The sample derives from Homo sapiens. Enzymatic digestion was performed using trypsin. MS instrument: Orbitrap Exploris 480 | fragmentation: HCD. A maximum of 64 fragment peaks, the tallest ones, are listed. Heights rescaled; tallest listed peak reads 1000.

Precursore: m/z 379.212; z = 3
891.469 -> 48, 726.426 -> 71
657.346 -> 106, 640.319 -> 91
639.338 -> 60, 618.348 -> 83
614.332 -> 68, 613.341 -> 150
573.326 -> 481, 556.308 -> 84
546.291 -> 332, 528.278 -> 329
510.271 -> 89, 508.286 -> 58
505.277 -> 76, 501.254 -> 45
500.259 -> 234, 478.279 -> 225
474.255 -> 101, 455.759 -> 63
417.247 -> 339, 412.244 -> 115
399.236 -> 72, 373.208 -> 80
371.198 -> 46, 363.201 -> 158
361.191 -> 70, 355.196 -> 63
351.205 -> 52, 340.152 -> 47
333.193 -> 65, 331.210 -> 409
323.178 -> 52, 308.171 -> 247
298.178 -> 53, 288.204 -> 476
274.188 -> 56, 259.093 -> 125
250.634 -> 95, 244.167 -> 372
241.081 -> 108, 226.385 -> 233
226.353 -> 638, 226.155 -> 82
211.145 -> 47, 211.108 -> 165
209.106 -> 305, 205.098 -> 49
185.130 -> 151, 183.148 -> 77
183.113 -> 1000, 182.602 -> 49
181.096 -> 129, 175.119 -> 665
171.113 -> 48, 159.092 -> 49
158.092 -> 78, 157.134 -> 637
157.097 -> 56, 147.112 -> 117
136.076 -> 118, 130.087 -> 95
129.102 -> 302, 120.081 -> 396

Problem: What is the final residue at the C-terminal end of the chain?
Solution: Arginine, written R.

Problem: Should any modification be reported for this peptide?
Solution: None to report.

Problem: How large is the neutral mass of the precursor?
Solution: The value is 1134.614 Da, the product of (m/z − 1.00728) and 3.

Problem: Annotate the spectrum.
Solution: 158.09 (y1-NH3) | 175.12 (y1) | 250.63 (y4++) | 363.20 (y3) | 373.21 (prec-H2O+++) | 412.24 (y7++) | 455.76 (y8++) | 500.26 (y4) | 505.28 (b5-H2O) | 613.34 (y5) | 726.43 (y6)

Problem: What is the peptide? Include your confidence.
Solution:
1) QPSPLLHTSR - 99%